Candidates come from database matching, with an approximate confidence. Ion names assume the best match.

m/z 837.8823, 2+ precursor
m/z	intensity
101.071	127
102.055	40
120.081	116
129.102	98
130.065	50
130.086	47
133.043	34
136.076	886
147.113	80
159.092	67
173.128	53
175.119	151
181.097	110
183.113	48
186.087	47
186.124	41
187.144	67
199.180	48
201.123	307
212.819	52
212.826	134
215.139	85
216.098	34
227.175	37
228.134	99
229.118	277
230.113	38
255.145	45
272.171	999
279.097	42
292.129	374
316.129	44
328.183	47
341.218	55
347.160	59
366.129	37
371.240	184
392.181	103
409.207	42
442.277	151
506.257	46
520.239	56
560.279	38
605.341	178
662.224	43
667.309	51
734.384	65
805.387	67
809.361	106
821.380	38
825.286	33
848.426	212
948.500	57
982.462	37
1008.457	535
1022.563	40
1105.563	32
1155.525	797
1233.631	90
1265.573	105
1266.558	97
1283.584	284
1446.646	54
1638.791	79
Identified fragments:
175.119 y1
272.171 y2
371.240 y3
442.277 y4
605.341 y5
734.384 y6
848.426 y7
1008.457 y8
1155.525 y9
1283.584 y10
1446.646 y11
229.118 b2
392.181 b3
520.239 b4
667.309 b5
255.145 y2-NH3
1265.573 y10-H2O
1266.558 y10-NH3
201.123 a2
292.129 internal-YQ
101.071 immonium Q
102.055 immonium E
120.081 immonium F
133.043 immonium C(cam)
136.076 immonium Y
Putative peptide: DLYQFC(cam)NEYAVPR
Probability correct: 99%
Modified residues: carbamidomethylation on C6
Elemental formula: C75H107N19O23S
Precursor mass error: -0.4 ppm
Intensity explained: 73%
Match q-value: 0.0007
Neutral mass: 1673.750 Da
Stretches of unproven order: D1-L2

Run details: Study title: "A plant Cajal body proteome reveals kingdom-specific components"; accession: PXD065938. Sample origin: Nicotiana benthamiana. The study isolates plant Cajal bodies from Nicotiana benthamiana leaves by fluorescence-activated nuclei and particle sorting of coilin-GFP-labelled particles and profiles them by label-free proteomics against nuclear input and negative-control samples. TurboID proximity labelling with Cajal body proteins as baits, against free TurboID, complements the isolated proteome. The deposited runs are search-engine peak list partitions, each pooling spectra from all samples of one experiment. Recorded for this sample: material: leaf; extract: streptavidin-enriched biotinylated proteins; treatment: biotin labelling; method: Q Exactive HF, top7; pooled peak list. Proteins were subjected to digestion with trypsin. The software merged each recognised isotope cluster into one peak at charge 1.